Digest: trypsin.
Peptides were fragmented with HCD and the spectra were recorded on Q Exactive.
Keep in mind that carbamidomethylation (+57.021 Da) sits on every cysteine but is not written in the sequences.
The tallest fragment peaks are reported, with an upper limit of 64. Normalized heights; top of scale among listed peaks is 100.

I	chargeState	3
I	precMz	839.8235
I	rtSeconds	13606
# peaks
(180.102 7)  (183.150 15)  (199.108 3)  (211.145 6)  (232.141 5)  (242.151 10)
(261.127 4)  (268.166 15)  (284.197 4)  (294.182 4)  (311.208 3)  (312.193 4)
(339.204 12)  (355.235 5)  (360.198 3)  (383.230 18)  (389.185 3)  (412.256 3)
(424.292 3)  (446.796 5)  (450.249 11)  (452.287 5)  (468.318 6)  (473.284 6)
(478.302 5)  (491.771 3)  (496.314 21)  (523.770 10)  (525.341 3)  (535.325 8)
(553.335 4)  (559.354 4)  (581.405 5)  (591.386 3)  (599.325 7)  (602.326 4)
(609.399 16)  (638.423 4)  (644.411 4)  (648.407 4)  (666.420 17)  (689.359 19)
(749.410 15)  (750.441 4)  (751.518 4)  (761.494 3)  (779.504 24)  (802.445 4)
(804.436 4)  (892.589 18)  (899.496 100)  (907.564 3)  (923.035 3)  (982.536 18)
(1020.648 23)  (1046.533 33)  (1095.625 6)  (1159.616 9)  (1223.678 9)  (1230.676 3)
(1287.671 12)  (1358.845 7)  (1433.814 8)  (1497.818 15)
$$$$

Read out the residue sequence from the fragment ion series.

Charge 3+ and m/z 839.8235 put the neutral mass of the precursor at 2516.449 Da.

From the C-terminus, the y series, with water plus one proton (19.018) as its origin:
y2 232.141: +213.123 = a gap that could be G + R, or N + V
y3 360.198: +128.057 = Q
y4 473.284: +113.086 = L/I
y5 602.326: +129.042 = E
y6 689.359: +87.033 = S
y7 802.445: +113.086 = L/I
y8 899.496: +97.051 = P
y9 1046.533: +147.037 = M(+15.99)
y10 1159.616: +113.083 = L/I
y? 1287.671: +128.055 = a gap that could be Q, or A + G
y? 1497.818: +210.147 = a gap that could be L/I + P
Beyond the last y ion, up to the whole peptide (MH+): 1019.64 = an unresolved gap

From a start of one proton (1.007), the b ions read from the N-terminal end:
b2 199.108: +198.101 = a gap that could be P + T
b3 312.193: +113.085 = L/I
b4 383.230: +71.037 = A
b5 496.314: +113.084 = L/I
b6 609.399: +113.085 = L/I
b7 666.420: +57.021 = G
b8 779.504: +113.084 = L/I
b9 892.589: +113.085 = L/I
b10 1020.648: +128.059 = Q
b? 1358.845: +338.197 = an unresolved gap

Reading, N- to C-terminus: [198.101 Da]LALLGLLQ[210.147 Da][128.055 Da]LM[Oxidation]PLSELQ[213.123 Da] (unresolved stretches are given as masses). Any L could be I.

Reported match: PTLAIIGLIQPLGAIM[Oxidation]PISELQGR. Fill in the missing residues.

198.101 Da is PT, whose residues add up to 198.100.
210.147 Da is PL, whose residues add up to 210.137.
128.055 Da is GA, whose residues add up to 128.059.
213.123 Da is GR, whose residues add up to 213.123.
Total: 2516.440 Da calculated, 2516.449 Da from the precursor.

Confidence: 99%
Peak identities:
| m/z | ion |
|---|---|
| 183.150 | int(PL-CO) |
| 199.108 | b2 |
| 211.145 | int(PL) |
| 232.141 | y2 |
| 242.151 | int(IQ) |
| 261.127 | int(IM[Oxidation]) |
| 268.166 | int(PLG) |
| 284.197 | a3 |
| 294.182 | b3-H2O |
| 312.193 | b3 |
| 339.204 | int(IQP) |
| 355.235 | a4 |
| 360.198 | y3 |
| 383.230 | b4 |
| 389.185 | int(GAIM[Oxidation]) |
| 412.256 | int(GLIQ) |
| 450.249 | y8^2 |
| 452.287 | int(LIQP) |
| 468.318 | a5 |
| 473.284 | y4 |
| 478.302 | b5-H2O |
| 491.771 | y9-CH4SO^2 |
| 496.314 | b5 |
| 523.770 | y9^2 |
| 581.405 | a6 |
| 591.386 | b6-H2O |
| 599.325 | int(PLGAIM[Oxidation]) |
| 602.326 | y5 |
| 609.399 | b6 |
| 638.423 | a7 |
| 648.407 | b7-H2O |
| 666.420 | b7 |
| 689.359 | y6 |
| 749.410 | y14^2 |
| 761.494 | b8-H2O |
| 779.504 | b8 |
| 802.445 | y7 |
| 804.436 | y15-H2O^2 |
| 892.589 | b9 |
| 899.496 | y8 |
| 982.536 | y9-CH4SO |
| 1020.648 | b10 |
| 1046.533 | y9 |
| 1095.625 | y10-CH4SO |
| 1159.616 | y10 |
| 1223.678 | y12-CH4SO |
| 1287.671 | y12 |
| 1358.845 | b14 |
| 1433.814 | y14-CH4SO |
| 1497.818 | y14 |